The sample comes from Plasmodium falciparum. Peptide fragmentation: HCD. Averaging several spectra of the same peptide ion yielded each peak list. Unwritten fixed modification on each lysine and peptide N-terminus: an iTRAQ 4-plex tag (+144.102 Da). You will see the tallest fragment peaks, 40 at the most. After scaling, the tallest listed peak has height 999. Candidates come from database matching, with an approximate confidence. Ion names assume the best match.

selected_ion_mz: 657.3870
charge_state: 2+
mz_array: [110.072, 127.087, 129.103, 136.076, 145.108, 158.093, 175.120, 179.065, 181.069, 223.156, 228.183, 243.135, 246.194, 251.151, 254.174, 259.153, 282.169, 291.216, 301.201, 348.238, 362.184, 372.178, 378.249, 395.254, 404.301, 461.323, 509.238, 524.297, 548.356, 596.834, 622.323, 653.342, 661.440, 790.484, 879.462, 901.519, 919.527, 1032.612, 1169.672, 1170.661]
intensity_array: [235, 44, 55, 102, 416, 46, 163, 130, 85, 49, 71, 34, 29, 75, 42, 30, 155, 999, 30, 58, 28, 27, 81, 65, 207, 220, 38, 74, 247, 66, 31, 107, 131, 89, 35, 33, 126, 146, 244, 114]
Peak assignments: [(291.22, "y1 +K"), (404.30, "y2 +I"), (461.32, "y3 +G"), (548.36, "y4 +S"), (661.44, "y5 +L"), (790.48, "y6 +E"), (919.53, "y7 +E"), (1032.61, "y8 +L"), (282.17, "b1 +H"), (395.25, "b2 +L"), (524.30, "b3 +E"), (653.34, "b4 +E"), (901.52, "y7-H2O"), (254.17, "a1"), (243.14, "int. LE"), (372.18, "int. LEE"), (110.07, "immonium H"), (145.11, "whole tag")]
Peptide: HLEELSGIK
Confidence: 99%
Runners-up: n/a
Matched intensity: 68%
Backbone bonds with an ion: 8 of 8